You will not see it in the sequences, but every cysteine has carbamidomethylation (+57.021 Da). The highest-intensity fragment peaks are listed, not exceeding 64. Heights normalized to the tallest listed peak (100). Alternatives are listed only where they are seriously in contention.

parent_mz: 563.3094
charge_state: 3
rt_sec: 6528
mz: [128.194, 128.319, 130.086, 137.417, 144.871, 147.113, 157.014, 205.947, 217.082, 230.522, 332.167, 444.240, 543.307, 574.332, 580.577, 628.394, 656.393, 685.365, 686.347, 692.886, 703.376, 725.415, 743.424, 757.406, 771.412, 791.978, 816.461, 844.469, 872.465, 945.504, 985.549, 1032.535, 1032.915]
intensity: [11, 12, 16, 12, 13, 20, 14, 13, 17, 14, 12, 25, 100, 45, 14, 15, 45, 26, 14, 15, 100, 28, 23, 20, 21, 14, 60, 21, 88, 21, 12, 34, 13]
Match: (carb)-LRMVISEIEARAEK
Confidence: highly likely
Modifications: carbamylation on the N-terminus | Elemental formula: C71H126N22O23S | Share of listed intensity explained: 83% | Cleavages seen: 8 of 13 | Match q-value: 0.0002 | Taxon: Trichoplusia ni | Precursor neutral mass: 1686.906 Da
Fragment matches:
- y1-NH3, 130.09
- y1, 147.11
- internal SE, 217.08
- b3, 444.24
- b4, 543.31
- y5, 574.33
- a5, 628.39
- b5, 656.39
- y6-H2O, 685.37
- y6-NH3, 686.35
- y6, 703.38
- b6-H2O, 725.42
- b6, 743.42
- y13-H2O++, 757.41
- b13++, 771.41
- y7, 816.46
- precursor++, 844.47
- b7, 872.47
- y8, 945.50
- b8, 985.55
- y9, 1032.54

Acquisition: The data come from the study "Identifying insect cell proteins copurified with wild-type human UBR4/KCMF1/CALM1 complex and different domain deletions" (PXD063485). Sample origin: Trichoplusia ni. Sample details: strain: High Five cells; material: purified recombinant human UBR4/KCMF1/CALM1 complex with copurified insect proteins; extract: HisTrap affinity and size-exclusion purification. Proteins were subjected to digestion with trypsin. Recorded with HCD fragmentation (instrument: Orbitrap Exploris 480).